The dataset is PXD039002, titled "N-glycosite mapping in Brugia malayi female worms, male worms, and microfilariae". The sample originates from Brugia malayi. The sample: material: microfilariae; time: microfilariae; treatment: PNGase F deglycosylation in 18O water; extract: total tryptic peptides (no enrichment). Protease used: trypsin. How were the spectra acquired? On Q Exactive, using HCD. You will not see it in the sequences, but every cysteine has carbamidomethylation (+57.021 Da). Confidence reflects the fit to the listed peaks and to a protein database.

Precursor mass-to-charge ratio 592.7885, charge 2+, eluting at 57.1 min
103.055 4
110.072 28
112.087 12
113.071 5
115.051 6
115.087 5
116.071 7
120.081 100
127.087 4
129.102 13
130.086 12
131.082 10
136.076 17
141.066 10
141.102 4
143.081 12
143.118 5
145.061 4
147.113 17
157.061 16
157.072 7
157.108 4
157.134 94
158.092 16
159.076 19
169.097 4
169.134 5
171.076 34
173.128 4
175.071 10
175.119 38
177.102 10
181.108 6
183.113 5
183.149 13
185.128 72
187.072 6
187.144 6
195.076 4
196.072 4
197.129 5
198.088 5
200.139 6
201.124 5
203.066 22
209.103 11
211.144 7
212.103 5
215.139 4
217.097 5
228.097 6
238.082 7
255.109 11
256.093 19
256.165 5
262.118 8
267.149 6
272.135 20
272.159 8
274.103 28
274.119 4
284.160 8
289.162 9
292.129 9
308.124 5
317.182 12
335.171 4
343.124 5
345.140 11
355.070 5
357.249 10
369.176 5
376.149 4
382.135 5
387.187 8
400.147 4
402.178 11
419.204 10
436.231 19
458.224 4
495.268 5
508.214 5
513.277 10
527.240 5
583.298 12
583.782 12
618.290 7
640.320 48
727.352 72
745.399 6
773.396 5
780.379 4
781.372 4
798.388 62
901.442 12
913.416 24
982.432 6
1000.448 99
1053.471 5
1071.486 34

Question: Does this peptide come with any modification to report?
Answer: No, nothing to report.

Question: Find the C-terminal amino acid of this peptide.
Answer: That is arginine (R).

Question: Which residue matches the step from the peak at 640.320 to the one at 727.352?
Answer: The observed gap, 87.032, agrees with the residue mass of serine (S), 87.032.

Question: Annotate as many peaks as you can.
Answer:
- 175.119: y1
- 289.162: y2
- 436.231: y3
- 583.298: y4
- 640.320: y5
- 727.352: y6
- 798.388: y7
- 913.416: y8
- 1000.448: y9
- 1071.486: y10
- 185.128: b2
- 272.159: b3
- 387.187: b4
- 458.224: b5
- 157.108: y1-18
- 158.092: y1-17
- 272.135: y2-17
- 419.204: y3-17
- 780.379: y7-18
- 982.432: y9-18
- 1053.471: y10-18
- 369.176: b4-18
- 157.134: a2
- 583.782: parent-18^2
- 131.082: internal AS-28
- 141.066: internal AS-18
- 145.061: internal SG
- 159.076: internal AS
- 175.071: internal SD-28
- 187.072: internal DA
- 203.066: internal SD
- 256.093: internal ASD-18
- 262.118: internal FN
- 274.103: internal ASD
- 274.119: internal SGF-18
- 292.129: internal SGF
- 345.140: internal ASDA
- 112.087: R-17 immonium
- 120.081: F immonium

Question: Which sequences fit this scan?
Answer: IASDASGFFNR
P(correct): 0.99
Also possible: nothing close

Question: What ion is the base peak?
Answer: What appears at m/z 120.081 is F immonium, namely the immonium ion of phenylalanine.

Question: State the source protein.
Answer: BMA-ERP-1, isoform g (Bma-erp-1, A0A1I9G297), residues 94 to 104; number of other genes with the same peptide: 1.

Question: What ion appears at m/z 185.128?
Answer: The ion at m/z 185.128 is b2, corresponding to the first 2 residues (IA), charge 1+.